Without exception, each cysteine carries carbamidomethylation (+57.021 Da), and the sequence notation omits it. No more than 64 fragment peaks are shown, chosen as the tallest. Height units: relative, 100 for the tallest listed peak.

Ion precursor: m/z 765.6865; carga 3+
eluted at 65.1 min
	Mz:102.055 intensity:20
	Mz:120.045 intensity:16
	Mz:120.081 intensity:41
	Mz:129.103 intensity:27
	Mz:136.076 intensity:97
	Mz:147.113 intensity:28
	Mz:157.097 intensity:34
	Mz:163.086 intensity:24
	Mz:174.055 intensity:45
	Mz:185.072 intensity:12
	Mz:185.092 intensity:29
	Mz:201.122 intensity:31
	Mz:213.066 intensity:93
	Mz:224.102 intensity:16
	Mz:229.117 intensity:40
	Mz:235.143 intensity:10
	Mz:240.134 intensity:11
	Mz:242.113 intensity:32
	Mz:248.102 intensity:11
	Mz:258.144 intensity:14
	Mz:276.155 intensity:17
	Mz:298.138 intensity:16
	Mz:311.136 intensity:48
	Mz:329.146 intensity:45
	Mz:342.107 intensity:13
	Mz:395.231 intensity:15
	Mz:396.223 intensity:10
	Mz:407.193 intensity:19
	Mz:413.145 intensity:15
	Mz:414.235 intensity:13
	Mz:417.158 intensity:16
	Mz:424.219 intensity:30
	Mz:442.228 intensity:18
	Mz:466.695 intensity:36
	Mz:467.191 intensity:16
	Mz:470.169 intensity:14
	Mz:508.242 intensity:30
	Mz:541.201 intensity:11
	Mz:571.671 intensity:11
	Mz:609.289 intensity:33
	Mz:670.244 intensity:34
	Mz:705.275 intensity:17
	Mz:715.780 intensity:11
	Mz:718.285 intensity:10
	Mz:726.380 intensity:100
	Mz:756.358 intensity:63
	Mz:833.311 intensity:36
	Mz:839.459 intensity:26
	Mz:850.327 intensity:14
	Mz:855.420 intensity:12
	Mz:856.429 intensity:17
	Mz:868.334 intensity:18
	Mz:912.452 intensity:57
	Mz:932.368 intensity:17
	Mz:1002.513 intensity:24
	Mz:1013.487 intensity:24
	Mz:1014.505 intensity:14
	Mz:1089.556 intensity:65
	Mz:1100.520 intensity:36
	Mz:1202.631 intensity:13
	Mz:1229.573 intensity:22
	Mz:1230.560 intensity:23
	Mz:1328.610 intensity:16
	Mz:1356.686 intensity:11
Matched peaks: 147.113 = y1 +K; 276.155 = y2 +E; 407.193 = y3 +M; 508.242 = y4 +T; 609.289 = y5 +T; 756.358 = y6 +F; 855.420 = y7 +V; 912.452 = y8 +G; 1013.487 = y9 +T; 1100.520 = y10 +S; 1229.573 = y11 +E; 248.102 = b2 +W(kyn)G; 705.275 = b7; 868.334 = b8 +Y; 129.103 = y1-H2O; 258.144 = y2-H2O; 850.327 = b8-H2O; 163.086 = a1; 329.146 = int(EAGA); 102.055 = imm(E); 120.081 = imm(F); 136.076 = imm(Y)
Peptide call: W(kyn)GEAGAEYVVESTGVFTTMEK
ID confidence: 90%
Chemical formula: C101H151N23O36S; Backbone bonds with an ion: 14 of 20; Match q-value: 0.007

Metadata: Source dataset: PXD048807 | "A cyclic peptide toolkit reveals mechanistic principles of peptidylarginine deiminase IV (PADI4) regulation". The material is from Mus musculus. Recorded for this sample: strain: E14 mouse embryonic stem cells; material: cell lysate; genotype: stable expression of human PADI4; extract: cyclic peptide pull-down. Digestion of the proteins employed trypsin. How were the spectra acquired? On Q Exactive, using HCD.